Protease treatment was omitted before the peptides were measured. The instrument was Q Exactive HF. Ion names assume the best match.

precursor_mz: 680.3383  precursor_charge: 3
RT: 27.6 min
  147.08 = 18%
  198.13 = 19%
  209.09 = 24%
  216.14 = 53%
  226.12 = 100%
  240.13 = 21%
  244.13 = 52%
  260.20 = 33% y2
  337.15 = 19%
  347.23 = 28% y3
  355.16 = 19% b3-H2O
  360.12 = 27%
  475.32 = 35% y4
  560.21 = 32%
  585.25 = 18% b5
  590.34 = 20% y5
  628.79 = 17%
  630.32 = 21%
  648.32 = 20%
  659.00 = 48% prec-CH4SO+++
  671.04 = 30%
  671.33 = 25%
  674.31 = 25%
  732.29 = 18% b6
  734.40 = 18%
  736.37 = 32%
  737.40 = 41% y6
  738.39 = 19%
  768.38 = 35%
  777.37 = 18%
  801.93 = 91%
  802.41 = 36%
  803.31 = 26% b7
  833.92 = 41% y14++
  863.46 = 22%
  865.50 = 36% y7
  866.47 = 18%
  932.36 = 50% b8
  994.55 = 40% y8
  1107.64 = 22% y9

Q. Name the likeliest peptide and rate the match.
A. [+42.0106]-SDKPDM[+15.9949]AEIEKFDKSKL
Posterior probability: 99%
Next best: none close

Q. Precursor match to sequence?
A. With a calculated m/z of 680.3382, the error comes to +0.1 ppm.

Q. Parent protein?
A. Thymosin beta-4 (TMSB4X, P62328), residues 2 to 18.